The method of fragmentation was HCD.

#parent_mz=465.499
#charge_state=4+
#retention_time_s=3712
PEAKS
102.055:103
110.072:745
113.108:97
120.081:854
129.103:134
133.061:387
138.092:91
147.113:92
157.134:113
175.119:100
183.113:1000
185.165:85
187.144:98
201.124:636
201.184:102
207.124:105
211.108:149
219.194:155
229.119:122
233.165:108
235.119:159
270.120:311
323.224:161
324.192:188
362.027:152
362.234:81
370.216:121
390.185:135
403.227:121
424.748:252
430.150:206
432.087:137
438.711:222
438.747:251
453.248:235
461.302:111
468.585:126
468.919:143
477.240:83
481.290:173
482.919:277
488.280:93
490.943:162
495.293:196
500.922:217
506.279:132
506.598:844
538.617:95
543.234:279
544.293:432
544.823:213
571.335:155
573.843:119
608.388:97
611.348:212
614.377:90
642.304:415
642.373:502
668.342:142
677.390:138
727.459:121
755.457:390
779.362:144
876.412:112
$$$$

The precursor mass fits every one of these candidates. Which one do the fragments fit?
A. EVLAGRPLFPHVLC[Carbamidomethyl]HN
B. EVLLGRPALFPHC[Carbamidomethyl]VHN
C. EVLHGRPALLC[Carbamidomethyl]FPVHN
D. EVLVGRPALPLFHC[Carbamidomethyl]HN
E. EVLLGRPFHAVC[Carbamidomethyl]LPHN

Select A (EVLAGRPLFPHVLC[Carbamidomethyl]HN). b and y ion matches: 13 for A, 5 for B, 5 for C, 6 for D and 5 for E.

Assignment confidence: confident
Annotation:
102.055	a1
110.072	imm H
120.081	imm F
133.061	y1
201.124	a2
207.124	int(PH-CO)
211.108	b2-H2O
229.119	b2
235.119	int(PH)
270.120	y2
324.192	b3-H2O
390.185	y6²⁺
430.150	y3
438.711	y7²⁺
482.919	y12³⁺
506.598	y13³⁺
543.234	y4
544.293	y14³⁺
642.304	y5
779.362	y6
876.412	y7